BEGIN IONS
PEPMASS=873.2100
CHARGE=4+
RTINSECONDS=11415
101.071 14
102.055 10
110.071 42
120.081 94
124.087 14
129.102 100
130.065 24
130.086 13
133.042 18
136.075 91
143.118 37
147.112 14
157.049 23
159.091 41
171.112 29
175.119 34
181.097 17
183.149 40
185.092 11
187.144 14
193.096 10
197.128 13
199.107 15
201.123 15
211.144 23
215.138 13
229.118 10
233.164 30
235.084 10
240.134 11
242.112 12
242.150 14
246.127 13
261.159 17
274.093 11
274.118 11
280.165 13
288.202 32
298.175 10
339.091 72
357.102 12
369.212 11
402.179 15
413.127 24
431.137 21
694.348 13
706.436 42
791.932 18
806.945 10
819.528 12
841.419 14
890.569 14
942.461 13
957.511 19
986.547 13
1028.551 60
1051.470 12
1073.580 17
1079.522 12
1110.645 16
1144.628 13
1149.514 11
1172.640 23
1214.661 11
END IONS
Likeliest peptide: FLEGVRNVASVC(cam)LQ(deam)IGYPTVASVPHSIINGYK
Confidence in the match: 70%
Other candidates: FLEGVRNVASVC(cam)LQIGYPTVASVPHSIINGYK selected as M+1 [15%]
Either deamidation, or the instrument picked a heavier isotope.
Interpreted peaks under the best match: immonium E at 102.055, immonium H at 110.071, immonium F at 120.081, y1-H2O at 129.102, y1-NH3 at 130.086, immonium C(cam) at 133.042, immonium Y at 136.075, y1 at 147.112, a2 at 233.164, b2 at 261.159, int(PTV-H2O) at 280.165, int(PTV) at 298.175, int(PTVA) at 369.212, y15²⁺ at 791.932, b9 at 986.547, y9 at 1028.551, b10 at 1073.580, b11 at 1172.640, y11 at 1214.661

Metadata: Source species: Homo sapiens. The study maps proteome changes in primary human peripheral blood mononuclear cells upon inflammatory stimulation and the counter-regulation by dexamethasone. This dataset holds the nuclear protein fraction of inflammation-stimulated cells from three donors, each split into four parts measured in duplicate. Sample details: material: peripheral blood mononuclear cells; treatment: inflammatory stimulation; extract: nuclear proteins; method: Q Exactive LC-MS/MS. Digestion: trypsin. Fragmentation technique: HCD.